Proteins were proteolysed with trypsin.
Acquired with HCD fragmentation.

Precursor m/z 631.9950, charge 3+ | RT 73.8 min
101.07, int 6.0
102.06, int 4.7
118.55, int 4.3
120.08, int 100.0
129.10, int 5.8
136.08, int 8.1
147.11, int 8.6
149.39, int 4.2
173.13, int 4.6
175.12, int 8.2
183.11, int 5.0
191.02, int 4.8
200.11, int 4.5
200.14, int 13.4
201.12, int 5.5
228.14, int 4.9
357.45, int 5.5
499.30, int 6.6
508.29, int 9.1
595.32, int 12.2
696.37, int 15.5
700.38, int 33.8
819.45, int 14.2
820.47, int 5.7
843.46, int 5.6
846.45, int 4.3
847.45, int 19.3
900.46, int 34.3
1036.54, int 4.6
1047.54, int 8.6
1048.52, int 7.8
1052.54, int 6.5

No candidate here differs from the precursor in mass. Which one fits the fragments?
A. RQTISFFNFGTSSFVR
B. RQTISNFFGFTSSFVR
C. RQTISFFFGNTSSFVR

Answer: B

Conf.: 0.99
Peak assignments:
* 175.12 = y1
* 508.29 = y4
* 595.32 = y5
* 696.37 = y6
* 900.46 = y8
* 1047.54 = y9
* 499.30 = b4
* 700.38 = b6
* 847.45 = b7
* 819.45 = a7
* 173.13 = int(IS-CO)
* 183.11 = int(IS-H2O)
* 201.12 = int(IS)
* 101.07 = imm. Q
* 120.08 = imm. F